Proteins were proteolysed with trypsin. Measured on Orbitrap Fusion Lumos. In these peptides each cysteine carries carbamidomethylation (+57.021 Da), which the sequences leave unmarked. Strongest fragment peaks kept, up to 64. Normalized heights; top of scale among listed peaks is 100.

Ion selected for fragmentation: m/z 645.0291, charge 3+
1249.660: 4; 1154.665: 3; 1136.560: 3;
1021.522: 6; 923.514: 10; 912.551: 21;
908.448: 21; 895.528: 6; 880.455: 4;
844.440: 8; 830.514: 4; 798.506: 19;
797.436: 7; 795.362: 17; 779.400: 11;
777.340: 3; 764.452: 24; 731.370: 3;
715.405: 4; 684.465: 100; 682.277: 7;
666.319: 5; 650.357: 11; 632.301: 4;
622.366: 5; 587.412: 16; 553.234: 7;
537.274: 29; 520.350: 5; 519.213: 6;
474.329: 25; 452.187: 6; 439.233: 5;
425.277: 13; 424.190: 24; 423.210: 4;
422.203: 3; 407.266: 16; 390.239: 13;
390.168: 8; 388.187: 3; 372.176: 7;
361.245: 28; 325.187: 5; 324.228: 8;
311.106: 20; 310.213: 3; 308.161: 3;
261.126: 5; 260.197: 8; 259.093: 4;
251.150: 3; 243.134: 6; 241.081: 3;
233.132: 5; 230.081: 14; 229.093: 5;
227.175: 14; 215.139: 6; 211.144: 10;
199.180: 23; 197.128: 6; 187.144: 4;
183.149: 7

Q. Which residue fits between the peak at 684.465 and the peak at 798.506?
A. Here the gap is 114.041, a match for asparagine (N) with its residue mass of 114.043.

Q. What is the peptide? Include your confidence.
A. ILYM[+15.9949]IEEINNPLITIK 99%

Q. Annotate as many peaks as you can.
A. {"int(PL-CO)": 183.149, "int(IT-CO)": 187.144, "int(IT-H2O)": 197.128, "a2": 199.180, "int(PL)": 211.144, "int(IT)": 215.139, "b2": 227.175, "int(NN)": 229.093, "int(M[+15.9949]I-CO)": 233.132, "int(EE-H2O)": 241.081, "int(IE)": 243.134, "int(EE)": 259.093, "y2": 260.197, "int(M[+15.9949]I)": 261.126, "int(YM[+15.9949])": 311.106, "int(PLI)": 324.228, "int(NPL)": 325.187, "y3": 361.245, "int(IEE)": 372.176, "int(M[+15.9949]IE)": 390.168, "b3": 390.239, "int(LYM[+15.9949])": 424.190, "int(PLIT)": 425.277, "y4": 474.329, "int(M[+15.9949]IEE)": 519.213, "b4": 537.274, "int(YM[+15.9949]IE)": 553.234, "y5": 587.412, "a5": 622.366, "b5": 650.357, "y6": 684.465, "b6-CH4SO": 715.405, "b6": 779.400, "y7": 798.506, "b7-CH4SO": 844.440, "y8-NH3": 895.528, "b7": 908.448, "y8": 912.551, "b8": 1021.522}

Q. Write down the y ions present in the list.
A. y2, y3, y4, y5, y6, y7 and y8.

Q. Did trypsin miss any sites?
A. No, none.

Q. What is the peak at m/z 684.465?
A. The peak at m/z 684.465 belongs to y6, i.e. the last 6 residues (PLITIK), charge 1+.